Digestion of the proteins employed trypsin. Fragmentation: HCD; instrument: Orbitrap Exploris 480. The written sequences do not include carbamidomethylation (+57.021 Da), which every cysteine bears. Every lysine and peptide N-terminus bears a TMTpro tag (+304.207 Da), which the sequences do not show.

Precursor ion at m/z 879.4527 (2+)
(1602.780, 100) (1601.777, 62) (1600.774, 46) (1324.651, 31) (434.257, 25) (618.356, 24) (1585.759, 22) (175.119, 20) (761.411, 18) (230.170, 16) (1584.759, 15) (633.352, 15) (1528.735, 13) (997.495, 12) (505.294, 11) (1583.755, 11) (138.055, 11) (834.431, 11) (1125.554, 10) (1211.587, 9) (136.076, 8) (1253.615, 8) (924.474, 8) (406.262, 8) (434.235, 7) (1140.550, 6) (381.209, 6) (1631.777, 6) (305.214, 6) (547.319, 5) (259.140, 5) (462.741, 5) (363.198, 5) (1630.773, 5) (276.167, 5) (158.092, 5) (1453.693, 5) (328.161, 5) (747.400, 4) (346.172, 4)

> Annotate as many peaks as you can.
136.076 [imm. Y], 158.092 [y1-NH3], 175.119 [y1], 259.140 [y2-NH3], 276.167 [y2], 305.214 [tag ion], 328.161 [int AQQ], 346.172 [y3-NH3], 363.198 [y3], 406.262 [a1], 434.235 [y4], 434.257 [b1], 505.294 [b2], 547.319 [y5], 618.356 [y6], 633.352 [b3], 747.400 [y7], 761.411 [b4], 834.431 [y8], 924.474 [b5], 997.495 [y9], 1125.554 [y10], 1140.550 [b7], 1211.587 [b8], 1253.615 [y11]

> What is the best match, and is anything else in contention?
EAQQYSEALASTR
Certainty: 99%